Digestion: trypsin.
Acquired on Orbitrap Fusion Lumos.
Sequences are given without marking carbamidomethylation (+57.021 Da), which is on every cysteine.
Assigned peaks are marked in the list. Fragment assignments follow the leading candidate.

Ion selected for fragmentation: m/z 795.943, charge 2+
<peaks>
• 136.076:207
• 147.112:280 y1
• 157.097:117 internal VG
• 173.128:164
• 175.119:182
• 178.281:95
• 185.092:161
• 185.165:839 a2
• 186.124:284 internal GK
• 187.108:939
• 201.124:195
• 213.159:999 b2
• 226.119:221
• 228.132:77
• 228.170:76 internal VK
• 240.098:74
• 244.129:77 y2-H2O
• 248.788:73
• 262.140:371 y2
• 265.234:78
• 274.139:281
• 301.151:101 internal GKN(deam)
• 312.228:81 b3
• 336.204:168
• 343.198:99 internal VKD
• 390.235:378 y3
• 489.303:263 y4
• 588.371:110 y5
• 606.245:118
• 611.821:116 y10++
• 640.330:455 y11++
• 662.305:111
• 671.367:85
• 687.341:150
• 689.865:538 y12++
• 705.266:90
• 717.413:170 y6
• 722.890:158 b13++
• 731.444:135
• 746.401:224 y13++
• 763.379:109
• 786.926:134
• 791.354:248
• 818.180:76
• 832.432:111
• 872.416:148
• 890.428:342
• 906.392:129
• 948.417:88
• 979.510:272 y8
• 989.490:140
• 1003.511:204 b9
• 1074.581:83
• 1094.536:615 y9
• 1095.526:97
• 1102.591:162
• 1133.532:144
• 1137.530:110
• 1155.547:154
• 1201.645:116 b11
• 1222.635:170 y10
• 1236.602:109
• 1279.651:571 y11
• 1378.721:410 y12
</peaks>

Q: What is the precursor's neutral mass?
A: 1589.871 Da, found by subtracting 1.00728 from the m/z and multiplying the difference by 2.

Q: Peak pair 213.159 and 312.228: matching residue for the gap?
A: The gap is 99.069, which matches valine (V), residue mass 99.068.

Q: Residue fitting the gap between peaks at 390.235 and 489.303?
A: The spacing of 99.068 matches valine (V), whose residue mass is 99.068.

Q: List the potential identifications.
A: VLVGKN(deam)FDEVVKDK
ID confidence: near certain